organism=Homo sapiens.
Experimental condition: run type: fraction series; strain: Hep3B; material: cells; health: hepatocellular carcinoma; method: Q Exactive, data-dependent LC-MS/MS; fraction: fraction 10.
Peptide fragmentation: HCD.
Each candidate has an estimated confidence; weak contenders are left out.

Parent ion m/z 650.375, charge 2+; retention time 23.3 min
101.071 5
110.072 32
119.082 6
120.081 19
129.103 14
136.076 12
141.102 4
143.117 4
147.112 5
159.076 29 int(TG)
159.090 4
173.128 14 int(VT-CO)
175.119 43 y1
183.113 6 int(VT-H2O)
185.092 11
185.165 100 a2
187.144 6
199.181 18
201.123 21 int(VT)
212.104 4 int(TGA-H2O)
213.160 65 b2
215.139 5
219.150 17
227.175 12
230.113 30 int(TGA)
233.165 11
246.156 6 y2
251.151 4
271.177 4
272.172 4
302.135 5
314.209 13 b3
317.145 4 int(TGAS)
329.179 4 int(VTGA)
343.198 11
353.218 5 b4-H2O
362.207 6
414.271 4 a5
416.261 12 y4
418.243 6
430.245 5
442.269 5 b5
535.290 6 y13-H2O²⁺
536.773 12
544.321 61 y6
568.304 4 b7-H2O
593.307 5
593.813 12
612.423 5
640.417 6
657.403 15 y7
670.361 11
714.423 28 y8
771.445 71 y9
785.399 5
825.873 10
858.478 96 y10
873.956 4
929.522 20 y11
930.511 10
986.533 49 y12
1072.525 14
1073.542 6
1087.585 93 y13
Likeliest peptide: LVTGASGGIGAAVAR
Conf.: 99%
PTMs: none; Molecular formula: C55H98N18O18; Monoisotopic mass: 1298.7306 Da; Share of listed intensity explained: 71%